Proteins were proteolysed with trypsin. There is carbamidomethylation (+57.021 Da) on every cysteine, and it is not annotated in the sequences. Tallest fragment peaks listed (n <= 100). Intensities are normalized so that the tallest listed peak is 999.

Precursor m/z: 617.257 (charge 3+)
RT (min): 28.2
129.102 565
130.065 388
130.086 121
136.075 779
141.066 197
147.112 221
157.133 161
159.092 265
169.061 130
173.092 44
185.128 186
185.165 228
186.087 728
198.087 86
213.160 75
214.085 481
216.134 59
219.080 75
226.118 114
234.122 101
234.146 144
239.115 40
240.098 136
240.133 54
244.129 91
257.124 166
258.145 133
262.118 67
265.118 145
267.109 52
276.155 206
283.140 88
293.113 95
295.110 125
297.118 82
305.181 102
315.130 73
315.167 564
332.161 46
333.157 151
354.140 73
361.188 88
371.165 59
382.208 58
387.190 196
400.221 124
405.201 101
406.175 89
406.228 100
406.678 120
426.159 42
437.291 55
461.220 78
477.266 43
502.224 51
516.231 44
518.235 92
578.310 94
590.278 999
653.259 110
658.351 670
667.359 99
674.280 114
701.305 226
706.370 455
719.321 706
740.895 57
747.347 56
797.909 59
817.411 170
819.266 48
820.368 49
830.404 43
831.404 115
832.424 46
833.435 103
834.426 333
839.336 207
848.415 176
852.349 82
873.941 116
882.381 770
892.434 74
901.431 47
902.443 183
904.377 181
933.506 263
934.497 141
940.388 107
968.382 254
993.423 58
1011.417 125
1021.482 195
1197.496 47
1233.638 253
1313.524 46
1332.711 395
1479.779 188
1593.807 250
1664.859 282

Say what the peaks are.
147.11 y1 +K | 276.16 y2 +E | 405.20 y3 +E | 590.28 y5 +GQ | 719.32 y6 +E | 882.38 y7 +Y | 1011.42 y8 +E | 1197.50 y9 +W | 295.11 b2 +FM(ox) | 653.26 b5 +DKD | 839.34 b6 +W | 968.38 b7 +E | 129.10 y1-H2O | 130.09 y1-NH3 | 258.15 y2-H2O | 387.19 y3-H2O | 516.23 y4-NH3 | 701.31 y6-H2O | 993.42 y8-H2O | 904.38 b7-CH4SO | 940.39 a7 | 297.12 internal EGQ-H2O | 315.13 internal EGQ | 136.08 imm(Y) | 159.09 imm(W)

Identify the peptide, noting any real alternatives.
#1 FM(ox)DKDWEYEGQEEK, 0.99
Further peaks fit a co-eluting peptide: NAANFVGDKVQGATATASK/3 at m/z 617.32, with 186.09 b2 | 234.15 y2 | 257.12 b3 | 305.18 y3 | 371.17 b4 | 406.23 y4 | 477.27 y5 | 518.24 b5 | 578.31 y6 | 706.37 y8 | 834.43 y9 | 1233.64 y13 | 1332.71 y14 | 1479.78 y15 | 1664.86 y17